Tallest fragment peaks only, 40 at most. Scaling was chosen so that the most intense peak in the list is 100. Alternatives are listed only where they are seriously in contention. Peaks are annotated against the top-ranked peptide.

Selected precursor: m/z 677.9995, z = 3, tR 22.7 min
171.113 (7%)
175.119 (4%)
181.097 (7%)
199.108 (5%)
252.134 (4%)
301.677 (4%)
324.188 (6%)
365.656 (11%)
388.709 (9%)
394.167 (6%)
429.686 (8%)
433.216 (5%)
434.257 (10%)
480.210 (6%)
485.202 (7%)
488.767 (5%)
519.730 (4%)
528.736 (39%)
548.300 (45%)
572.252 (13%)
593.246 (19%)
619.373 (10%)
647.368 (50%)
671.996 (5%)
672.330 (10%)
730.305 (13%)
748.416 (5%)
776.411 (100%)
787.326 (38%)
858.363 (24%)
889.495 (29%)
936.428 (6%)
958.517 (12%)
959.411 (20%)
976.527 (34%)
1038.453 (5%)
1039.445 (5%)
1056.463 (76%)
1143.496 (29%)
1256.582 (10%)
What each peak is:
175.119	y_1
433.216	y_4
593.246	y_5
730.305	y_6
365.656	y_6++
787.326	y_7
394.167	y_7++
858.363	y_8
429.686	y_8++
959.411	y_9
480.210	y_9++
1056.463	y_10
528.736	y_10++
1143.496	y_11
572.252	y_11++
1256.582	y_12
434.257	b_1
548.300	b_2
647.368	b_3
776.411	b_4
889.495	b_5
976.527	b_6
1038.453	y_10-H2O
1039.445	y_10-NH3
519.730	y_10-H2O++
958.517	b_6-H2O
619.373	a_3
748.416	a_4
671.996	p-H2O+++
672.330	p-NH3+++
171.113	internal-PT-CO
181.097	internal-PT-H2O
199.108	internal-PT
Call: [TMTpro]-ENVELSPTAGHC[Carbamidomethyl]NSGR
Assignment confidence: very high, 99%
Modified residues: a TMTpro tag on the N-terminus and carbamidomethylation on C12
Monoisotopic mass: 2030.9764 Da
Mass error: +0.1 ppm
Matched intensity: 94%
Precursor neutral mass: 2030.977 Da

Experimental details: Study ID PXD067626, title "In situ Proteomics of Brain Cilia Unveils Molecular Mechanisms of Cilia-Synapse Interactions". Species sampled: Mus musculus. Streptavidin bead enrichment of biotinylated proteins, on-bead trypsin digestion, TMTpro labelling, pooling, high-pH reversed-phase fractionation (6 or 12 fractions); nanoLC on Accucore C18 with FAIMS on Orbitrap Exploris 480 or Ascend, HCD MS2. Recorded for this sample: extract: streptavidin-enriched biotinylated proteins; fraction: fraction 3. Enzymatic digestion was performed using trypsin. The technique used to fragment the peptides was HCD.